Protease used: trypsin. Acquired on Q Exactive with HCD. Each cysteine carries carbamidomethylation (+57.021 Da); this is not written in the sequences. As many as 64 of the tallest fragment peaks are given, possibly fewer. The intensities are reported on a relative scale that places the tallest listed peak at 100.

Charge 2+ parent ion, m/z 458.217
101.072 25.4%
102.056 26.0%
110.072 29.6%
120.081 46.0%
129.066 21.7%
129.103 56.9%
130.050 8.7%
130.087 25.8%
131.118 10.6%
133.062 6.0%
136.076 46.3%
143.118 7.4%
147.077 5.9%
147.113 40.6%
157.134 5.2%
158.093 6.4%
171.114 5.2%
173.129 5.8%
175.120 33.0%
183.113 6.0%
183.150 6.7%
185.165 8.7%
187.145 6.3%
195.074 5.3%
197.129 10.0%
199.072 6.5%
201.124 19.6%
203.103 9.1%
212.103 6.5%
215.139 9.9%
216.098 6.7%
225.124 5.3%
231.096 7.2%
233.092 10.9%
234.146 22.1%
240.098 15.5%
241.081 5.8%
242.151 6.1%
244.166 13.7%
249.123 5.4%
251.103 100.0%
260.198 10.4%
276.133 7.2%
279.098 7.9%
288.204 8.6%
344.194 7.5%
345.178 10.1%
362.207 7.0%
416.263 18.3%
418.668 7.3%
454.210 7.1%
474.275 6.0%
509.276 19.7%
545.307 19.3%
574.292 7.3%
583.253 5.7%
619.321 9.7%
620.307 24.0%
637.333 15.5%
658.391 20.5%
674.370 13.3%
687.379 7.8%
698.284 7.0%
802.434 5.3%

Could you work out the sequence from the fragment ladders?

The precursor's neutral mass is 914.419 Da, given m/z 458.217 and charge 2+.

y series read C-terminus first; origin at water plus a proton (19.018):
y1 147.113: +128.095 = K
y2 234.146: +87.033 = S
y3 362.207: +128.061 = Q
y4 509.276: +147.069 = F
y5 637.333: +128.057 = Q
Subtract the last y ion from the whole peptide (MH+): 278.09 = a mass that would fit D + Y, or F + M, or M + M(+15.99)

That gives (278.09 Da)QFQSK; these steps do not settle the rest.

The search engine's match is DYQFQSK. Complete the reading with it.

278.09 Da is DY, whose residues add up to 278.090.
The peptide's calculated mass is 914.413 Da.

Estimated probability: 0.98
Explained peaks: 101.07 immonium Q | 120.08 immonium F | 129.10 y1-18 | 130.09 y1-17 | 136.08 immonium Y | 147.11 y1 | 234.15 y2 | 251.10 a2 | 279.10 b2 | 344.19 y3-18 | 345.18 y3-17 | 362.21 y3 | 509.28 y4 | 619.32 y5-18 | 620.31 y5-17 | 637.33 y5